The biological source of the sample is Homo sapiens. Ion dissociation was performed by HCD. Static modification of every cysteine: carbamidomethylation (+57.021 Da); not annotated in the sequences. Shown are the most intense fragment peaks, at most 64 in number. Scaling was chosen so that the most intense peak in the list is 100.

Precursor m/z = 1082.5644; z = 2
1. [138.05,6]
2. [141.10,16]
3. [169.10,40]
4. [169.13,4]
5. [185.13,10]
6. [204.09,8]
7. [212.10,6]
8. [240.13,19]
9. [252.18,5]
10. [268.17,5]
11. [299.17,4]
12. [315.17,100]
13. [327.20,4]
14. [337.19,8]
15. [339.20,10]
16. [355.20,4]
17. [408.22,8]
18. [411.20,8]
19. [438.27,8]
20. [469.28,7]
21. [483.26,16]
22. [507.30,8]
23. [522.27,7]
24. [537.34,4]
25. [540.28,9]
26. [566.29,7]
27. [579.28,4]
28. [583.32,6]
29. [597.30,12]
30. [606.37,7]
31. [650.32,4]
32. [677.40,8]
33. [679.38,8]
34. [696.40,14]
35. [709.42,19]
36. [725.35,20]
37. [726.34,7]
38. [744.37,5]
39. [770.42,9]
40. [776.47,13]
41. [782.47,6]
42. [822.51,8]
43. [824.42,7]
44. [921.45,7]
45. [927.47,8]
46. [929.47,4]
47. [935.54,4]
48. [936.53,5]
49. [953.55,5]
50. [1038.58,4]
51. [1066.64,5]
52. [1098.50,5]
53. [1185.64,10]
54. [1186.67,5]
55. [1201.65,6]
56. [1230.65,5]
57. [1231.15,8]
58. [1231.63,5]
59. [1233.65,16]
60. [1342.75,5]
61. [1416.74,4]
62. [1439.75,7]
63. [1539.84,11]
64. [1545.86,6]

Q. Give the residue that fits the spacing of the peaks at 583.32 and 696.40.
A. The two peaks differ by 113.08; this matches leucine or isoleucine (L/I), residue mass 113.08.

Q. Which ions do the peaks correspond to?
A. 315.17 -> y4, 483.26 -> y6 +PA, 540.28 -> y7 +G, 597.30 -> y8 +G, 725.35 -> y10 +GA, 824.42 -> y11 +V, 1098.50 -> y13 +CN, 185.13 -> b2 +AL, 469.28 -> b5 +ANV, 583.32 -> b6 +N, 696.40 -> b7 +I, 953.55 -> b10 +GSL, 1066.64 -> b11 +I, 1439.75 -> b14 +CNV, 921.45 -> y12-NH3, 566.29 -> b6-NH3, 679.38 -> b7-NH3, 935.54 -> b10-H2O, 936.53 -> b10-NH3, 141.10 -> internal PA-CO, 169.10 -> internal PA, 212.10 -> internal GGP, 240.13 -> internal APA, 299.17 -> internal LAN, 327.20 -> internal VNI, 337.19 -> internal PAPA, 408.22 -> internal PAPAA

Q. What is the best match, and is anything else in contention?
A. ALANVNIGSLICNVGAGGPAPAAG
Confidence: 99%

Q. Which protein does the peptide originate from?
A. Large ribosomal subunit protein P1 (RPLP1, P05386), residues 50 to 73.